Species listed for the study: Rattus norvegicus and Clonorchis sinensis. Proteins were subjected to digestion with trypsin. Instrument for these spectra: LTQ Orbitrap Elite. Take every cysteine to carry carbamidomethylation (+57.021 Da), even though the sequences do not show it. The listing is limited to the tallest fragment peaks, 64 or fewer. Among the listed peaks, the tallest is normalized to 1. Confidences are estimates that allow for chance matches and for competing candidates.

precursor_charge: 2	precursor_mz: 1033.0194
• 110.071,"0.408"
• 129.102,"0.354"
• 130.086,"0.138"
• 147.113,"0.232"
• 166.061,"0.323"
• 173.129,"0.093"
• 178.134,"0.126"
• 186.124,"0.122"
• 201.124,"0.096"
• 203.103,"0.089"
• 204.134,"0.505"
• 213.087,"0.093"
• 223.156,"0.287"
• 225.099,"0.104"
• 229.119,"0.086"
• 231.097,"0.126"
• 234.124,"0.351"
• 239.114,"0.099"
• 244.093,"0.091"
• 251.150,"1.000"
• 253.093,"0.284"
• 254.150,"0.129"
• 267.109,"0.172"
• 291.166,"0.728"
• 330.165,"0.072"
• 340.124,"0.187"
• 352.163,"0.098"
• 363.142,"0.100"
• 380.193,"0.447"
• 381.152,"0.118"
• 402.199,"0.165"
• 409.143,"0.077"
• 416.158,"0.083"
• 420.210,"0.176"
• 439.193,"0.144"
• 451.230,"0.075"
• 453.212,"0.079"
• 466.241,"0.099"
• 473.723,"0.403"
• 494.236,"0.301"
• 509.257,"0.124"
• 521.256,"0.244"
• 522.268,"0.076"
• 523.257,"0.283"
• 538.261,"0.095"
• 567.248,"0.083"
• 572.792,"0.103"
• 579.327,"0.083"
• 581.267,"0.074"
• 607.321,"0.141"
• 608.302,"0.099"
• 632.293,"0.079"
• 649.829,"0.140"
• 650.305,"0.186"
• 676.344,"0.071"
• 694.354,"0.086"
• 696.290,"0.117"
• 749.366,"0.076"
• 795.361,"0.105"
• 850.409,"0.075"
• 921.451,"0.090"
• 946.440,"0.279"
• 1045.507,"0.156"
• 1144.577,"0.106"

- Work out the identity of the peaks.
  147.113 [y1], 204.134 [y2], 291.166 [y3], 420.210 [y4], 521.256 [y5], 650.305 [y6], 749.366 [y7], 850.409 [y8], 921.451 [y9], 251.150 [b2], 380.193 [b3], 494.236 [b4], 607.321 [b5], 694.354 [b6], 946.440 [b8], 1045.507 [b9], 523.257 [b9^2], 1144.577 [b10], 572.792 [b10^2], 129.102 [y1-18], 130.086 [y1-17], 186.124 [y2-18], 402.199 [y4-18], 632.293 [y6-18], 676.344 [b6-18], 649.829 [b12-18^2], 223.156 [a2], 466.241 [a4], 579.327 [a5], 173.129 [int LS-28], 201.124 [int LS], 203.103 [int ET-28], 213.087 [int ET-18], 225.099 [int SH], 229.119 [int VE], 231.097 [int ET], 239.114 [int HE-28], 244.093 [int EN], 253.093 [int HD], 267.109 [int HE], 330.165 [int TVE], 340.124 [int SHD], 352.163 [int HDV], 363.142 [int HEN-18], 381.152 [int HEN], 439.193 [int SHDV], 451.230 [int HDVV], 453.212 [int LSHD], 110.071 [immonium H]

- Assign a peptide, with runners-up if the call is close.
  LHENLSHDVVATVETESGK (confidence 99%)

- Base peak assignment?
  m/z 251.150 is due to b2, that is, the first 2 residues (LH), charge 1+.